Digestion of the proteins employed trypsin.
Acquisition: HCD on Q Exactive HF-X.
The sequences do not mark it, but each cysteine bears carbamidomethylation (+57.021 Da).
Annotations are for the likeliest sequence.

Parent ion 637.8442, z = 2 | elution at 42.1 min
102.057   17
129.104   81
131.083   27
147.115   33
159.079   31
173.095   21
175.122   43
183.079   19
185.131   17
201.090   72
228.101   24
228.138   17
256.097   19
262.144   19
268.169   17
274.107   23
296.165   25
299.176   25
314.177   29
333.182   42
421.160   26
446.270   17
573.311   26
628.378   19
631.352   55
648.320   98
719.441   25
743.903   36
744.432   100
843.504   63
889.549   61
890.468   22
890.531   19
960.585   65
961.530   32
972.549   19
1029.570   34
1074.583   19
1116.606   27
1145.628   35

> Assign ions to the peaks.
| m/z | ion |
|---|---|
| 744.432 | y_7 |
| 129.104 | y_1-H2O |
| 843.504 | y_8 |
| 631.352 | y_6 |
| 333.182 | y_3 |
| 1029.570 | y_10 |
| 147.115 | y_1 |
| 159.079 | b_2 |
| 131.083 | a_2 |
| 1116.606 | y_11 |
| 299.176 | internal INA |
| 228.101 | b_3-H2O |
| 274.107 | internal SGE |
| 972.549 | y_9 |
| 262.144 | y_2 |
| 256.097 | internal SGE-H2O |
| 446.270 | y_4 |
| 102.057 | imm. E |

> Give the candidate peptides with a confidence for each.
ASSGEVINAIADK
Reliability: very strong
Could also be: none
Further peaks fit a co-eluting peptide: EAIAGLTETLKK/2 at m/z 637.38, with b_2 201.090, b_3 314.177, y_6 719.441, y_8 889.549, y_9 960.585